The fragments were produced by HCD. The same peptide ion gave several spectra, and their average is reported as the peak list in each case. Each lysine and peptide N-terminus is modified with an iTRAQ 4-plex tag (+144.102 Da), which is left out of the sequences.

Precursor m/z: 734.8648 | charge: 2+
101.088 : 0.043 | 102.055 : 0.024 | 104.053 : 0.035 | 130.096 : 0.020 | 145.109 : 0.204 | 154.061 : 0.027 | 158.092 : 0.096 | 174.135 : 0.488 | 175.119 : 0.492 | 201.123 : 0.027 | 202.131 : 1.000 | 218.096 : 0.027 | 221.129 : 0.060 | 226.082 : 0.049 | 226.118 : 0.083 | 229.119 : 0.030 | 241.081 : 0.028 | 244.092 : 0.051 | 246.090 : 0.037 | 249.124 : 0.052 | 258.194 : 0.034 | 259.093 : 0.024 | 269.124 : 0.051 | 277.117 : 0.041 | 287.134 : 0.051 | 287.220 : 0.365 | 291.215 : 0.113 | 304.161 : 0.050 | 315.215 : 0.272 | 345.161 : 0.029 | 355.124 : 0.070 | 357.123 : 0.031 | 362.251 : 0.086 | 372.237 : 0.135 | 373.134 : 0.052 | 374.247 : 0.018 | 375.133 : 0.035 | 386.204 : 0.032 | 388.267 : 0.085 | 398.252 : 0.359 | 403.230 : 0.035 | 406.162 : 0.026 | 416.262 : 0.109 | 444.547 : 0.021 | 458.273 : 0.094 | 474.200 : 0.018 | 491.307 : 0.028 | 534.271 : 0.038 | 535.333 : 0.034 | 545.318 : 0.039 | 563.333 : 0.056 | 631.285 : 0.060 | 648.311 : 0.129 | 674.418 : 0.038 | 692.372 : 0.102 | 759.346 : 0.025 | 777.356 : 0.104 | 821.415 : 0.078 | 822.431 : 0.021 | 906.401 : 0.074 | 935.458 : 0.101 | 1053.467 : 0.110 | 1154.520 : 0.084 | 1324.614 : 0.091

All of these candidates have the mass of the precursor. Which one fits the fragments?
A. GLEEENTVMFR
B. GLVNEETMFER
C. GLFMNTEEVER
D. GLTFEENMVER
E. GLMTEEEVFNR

D fits best. How many b and y ions match? 4 for A, 5 for B, 6 for C, 16 for D and 4 for E.

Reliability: very strong
Fragment ions: {"102.055": "immonium E", "104.053": "immonium M", "145.109": "cleaved tag", "158.092": "y1-17", "174.135": "a1", "175.119": "y1", "201.123": "internal-VE-28", "202.131": "b1", "218.096": "internal-NM-28", "221.129": "internal-TF-28", "226.082": "internal-EN-18", "229.119": "internal-VE", "241.081": "internal-EE-18", "244.092": "internal-EN", "246.090": "internal-NM", "249.124": "internal-TF", "259.093": "internal-EE", "277.117": "internal-FE", "287.134": "y2-17", "287.220": "a2", "304.161": "y2", "315.215": "b2", "345.161": "internal-NMV", "355.124": "internal-EEN-18", "357.123": "internal-ENM-18", "373.134": "internal-EEN", "375.133": "internal-ENM", "386.204": "y3-17", "388.267": "a3", "398.252": "b3-18", "403.230": "y3", "406.162": "internal-FEE", "416.262": "b3", "474.200": "internal-ENMV", "534.271": "y4", "535.333": "a4", "545.318": "b4-18", "563.333": "b4", "631.285": "y5-17", "648.311": "y5", "692.372": "b5", "759.346": "y6-18", "777.356": "y6", "821.415": "b6", "822.431": "b6 M+1", "906.401": "y7", "935.458": "b7", "1053.467": "y8", "1154.520": "y9"}